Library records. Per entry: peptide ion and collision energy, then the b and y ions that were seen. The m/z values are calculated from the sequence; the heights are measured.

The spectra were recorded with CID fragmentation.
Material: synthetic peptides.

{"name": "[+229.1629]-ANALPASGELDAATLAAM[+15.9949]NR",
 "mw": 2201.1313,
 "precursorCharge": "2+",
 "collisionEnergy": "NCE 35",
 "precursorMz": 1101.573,
 "peakList": [[415.250,29,"b2"],[486.287,50,"b3"],[599.371,100,"b4"],[767.461,7,"b6"],[854.493,7,"b7"],[934.477,43,"y9"],[1040.557,14,"b9"],[1049.504,7,"y10"],[1153.641,7,"b10"],[1268.668,64,"b11"],[1348.653,7,"y13"],[1410.743,7,"b13"],[1603.774,79,"y16"]]}

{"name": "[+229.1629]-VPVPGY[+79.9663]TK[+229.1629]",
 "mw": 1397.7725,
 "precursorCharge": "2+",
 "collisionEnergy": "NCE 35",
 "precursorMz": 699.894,
 "peakList": [[329.239,54,"b1"],[376.276,4,"y1"],[426.291,4,"b2"],[437.717,27,"y5++"],[477.323,2,"y2"],[525.360,53,"b3"],[535.778,4,"y7++"],[622.413,4,"b4"],[720.353,1,"y3"],[777.375,4,"y4"],[874.427,80,"y5"],[922.464,1,"b6"],[973.496,6,"y6"],[1070.548,100,"y7"]]}

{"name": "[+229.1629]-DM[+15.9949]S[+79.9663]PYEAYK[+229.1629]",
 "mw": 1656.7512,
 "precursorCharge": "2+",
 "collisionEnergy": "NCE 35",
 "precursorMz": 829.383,
 "peakList": [[345.197,12,"b1"],[376.276,9,"y1"],[492.233,3,"b2"],[539.339,12,"y2"],[610.376,22,"y3"],[659.231,3,"b3"],[739.419,18,"y4"],[902.482,1,"y5"],[919.347,4,"b5"],[999.535,100,"y6"],[1048.390,11,"b6"],[1119.427,6,"b7"],[1166.533,2,"y7"],[1282.490,5,"b8"],[1313.569,6,"y8"]]}

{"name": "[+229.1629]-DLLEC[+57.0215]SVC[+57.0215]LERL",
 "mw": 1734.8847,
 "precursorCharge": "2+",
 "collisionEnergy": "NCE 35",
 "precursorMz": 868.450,
 "peakList": [[288.203,7,"y2"],[345.197,43,"b1"],[417.246,3,"y3"],[458.281,29,"b2"],[518.749,2,"y8++"],[530.330,5,"y4"],[571.365,37,"b3"],[690.360,18,"y5"],[700.408,54,"b4"],[789.429,16,"y6"],[802.902,100,"b11++"],[876.461,9,"y7"],[947.471,17,"b6"],[1036.491,50,"y8"],[1046.539,23,"b7"],[1165.534,37,"y9"],[1206.570,15,"b8"],[1278.618,37,"y10"],[1319.654,8,"b9"],[1391.702,32,"y11"],[1448.696,19,"b10"]]}

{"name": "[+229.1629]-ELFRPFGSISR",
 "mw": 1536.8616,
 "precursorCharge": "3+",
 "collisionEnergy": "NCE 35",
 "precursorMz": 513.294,
 "peakList": [[175.119,17,"y1"],[231.637,1,"y4++"],[262.151,4,"y2"],[359.213,21,"b1"],[375.235,10,"y3"],[382.208,12,"y7++"],[388.237,100,"b4++"],[436.763,3,"b5++"],[460.259,5,"y8++"],[462.267,12,"y4"],[472.297,36,"b2"],[519.289,26,"y5"],[533.793,5,"y9++"],[538.808,5,"b7++"],[582.324,40,"b8++"],[590.335,39,"y10++"],[619.365,30,"b3"],[638.866,21,"b9++"],[666.357,18,"y6"],[682.382,75,"b10++"],[763.410,97,"y7"],[775.466,1,"b4"],[1163.641,3,"b8"]]}

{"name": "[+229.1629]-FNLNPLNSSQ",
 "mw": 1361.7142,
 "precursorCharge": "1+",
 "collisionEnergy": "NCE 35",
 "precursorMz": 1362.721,
 "peakList": [[491.282,14,"b2"],[604.366,19,"b3"],[645.320,9,"y6"],[718.409,100,"b4"],[759.363,4,"y7"],[815.461,11,"b5"],[872.447,2,"y8"],[928.545,33,"b6"],[986.490,3,"y9"],[1042.588,55,"b7"],[1129.620,39,"b8"],[1216.652,66,"b9"]]}

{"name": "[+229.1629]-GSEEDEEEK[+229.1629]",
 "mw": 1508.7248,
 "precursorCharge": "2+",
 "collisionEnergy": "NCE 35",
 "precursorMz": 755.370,
 "peakList": [[287.192,11,"b1"],[374.224,20,"b2"],[376.276,80,"y1"],[382.205,2,"y4++"],[439.719,11,"y5++"],[503.266,36,"b3"],[504.240,13,"y6++"],[505.318,80,"y2"],[612.277,16,"y8++"],[632.309,47,"b4"],[634.361,53,"y3"],[763.404,100,"y4"],[876.378,36,"b6"],[878.430,40,"y5"],[1005.421,51,"b7"],[1007.473,33,"y6"],[1134.464,56,"b8"],[1136.516,11,"y7"],[1223.548,13,"y8"]]}

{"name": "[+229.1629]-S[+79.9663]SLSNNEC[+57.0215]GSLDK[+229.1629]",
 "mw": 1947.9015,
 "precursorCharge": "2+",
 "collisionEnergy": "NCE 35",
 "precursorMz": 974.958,
 "peakList": [[376.276,90,"y1"],[397.169,9,"b1"],[484.201,3,"b2"],[491.303,16,"y2"],[597.285,13,"b3"],[604.387,14,"y3"],[676.819,2,"y10++"],[691.419,7,"y4"],[733.361,1,"y11++"],[748.440,22,"y5"],[798.360,9,"b5"],[908.471,100,"y6"],[912.403,16,"b6"],[1037.513,16,"y7"],[1041.445,13,"b7"],[1151.556,20,"y8"],[1201.476,7,"b8"],[1258.497,5,"b9"],[1265.599,23,"y9"],[1352.631,30,"y10"],[1458.613,8,"b11"],[1465.715,8,"y11"],[1552.747,26,"y12"],[1573.640,45,"b12"]]}

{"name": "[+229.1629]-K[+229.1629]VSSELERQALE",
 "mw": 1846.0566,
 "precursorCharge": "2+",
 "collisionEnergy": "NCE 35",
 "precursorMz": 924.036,
 "peakList": [[460.240,2,"y4"],[551.847,2,"b6++"],[587.428,24,"b1"],[616.341,36,"y5"],[686.497,17,"b2"],[694.419,39,"b8++"],[745.384,6,"y6"],[758.448,22,"b9++"],[773.529,6,"b3"],[793.967,55,"b10++"],[850.509,100,"b11++"],[858.468,22,"y7"],[860.561,8,"b4"],[987.511,4,"y8"],[989.603,21,"b5"],[1074.543,7,"y9"],[1102.687,7,"b6"],[1161.575,18,"y10"],[1231.730,29,"b7"],[1260.643,24,"y11"],[1387.831,2,"b8"]]}

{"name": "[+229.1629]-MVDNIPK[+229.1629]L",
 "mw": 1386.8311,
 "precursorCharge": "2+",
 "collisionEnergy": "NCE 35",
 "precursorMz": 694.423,
 "peakList": [[350.252,1,"y4++"],[361.211,20,"b1"],[460.279,12,"b2"],[489.360,3,"y2"],[575.306,83,"b3"],[586.413,100,"y3"],[628.875,55,"b7++"],[689.349,12,"b4"],[699.497,3,"y4"],[802.433,49,"b5"],[813.540,60,"y5"],[899.486,1,"b6"],[928.567,17,"y6"],[1027.635,16,"y7"]]}

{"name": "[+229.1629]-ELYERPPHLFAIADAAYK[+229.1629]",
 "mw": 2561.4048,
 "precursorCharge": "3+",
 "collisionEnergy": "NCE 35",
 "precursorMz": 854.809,
 "peakList": [[359.213,8,"b1"],[376.276,11,"y1"],[460.756,3,"b5++"],[472.297,5,"b2"],[539.339,18,"y2"],[610.376,17,"y3"],[626.338,11,"b8++"],[635.360,4,"b3"],[681.413,59,"y4"],[682.880,23,"b9++"],[756.414,26,"b10++"],[764.403,11,"b4"],[773.435,2,"y12++"],[791.933,54,"b11++"],[796.440,19,"y5"],[821.961,21,"y13++"],[848.475,2,"b12++"],[867.477,16,"y6"],[883.993,8,"b13++"],[900.012,11,"y14++"],[920.504,9,"b5"],[941.507,100,"b14++"],[964.533,4,"y15++"],[977.025,24,"b15++"],[980.561,8,"y7"],[1012.544,24,"b16++"],[1046.065,6,"y16++"],[1051.599,11,"y8"],[1094.075,10,"b17++"],[1102.607,25,"y17++"],[1198.667,8,"y9"],[1251.668,2,"b8"],[1311.751,3,"y10"],[1364.752,1,"b9"],[1448.810,2,"y11"],[1882.006,1,"b14"]]}

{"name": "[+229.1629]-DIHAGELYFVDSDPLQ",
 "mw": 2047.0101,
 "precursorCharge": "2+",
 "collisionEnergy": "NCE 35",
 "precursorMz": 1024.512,
 "peakList": [[345.197,5,"b1"],[357.213,5,"y3"],[458.281,2,"b2"],[564.798,9,"b8++"],[595.340,5,"b3"],[638.332,15,"b9++"],[666.377,5,"b4"],[674.299,2,"y6"],[687.866,9,"b10++"],[723.399,1,"b5"],[745.380,20,"b11++"],[773.368,2,"y7"],[788.896,5,"b12++"],[846.409,100,"b13++"],[852.441,9,"b6"],[894.936,14,"b14++"],[920.436,3,"y8"],[951.478,27,"b15++"],[965.525,14,"b7"],[1083.499,2,"y9"],[1128.589,20,"b8"],[1275.657,13,"b9"],[1374.725,19,"b10"],[1489.752,10,"b11"],[1576.785,2,"b12"],[1691.811,26,"b13"],[1703.828,3,"y15"]]}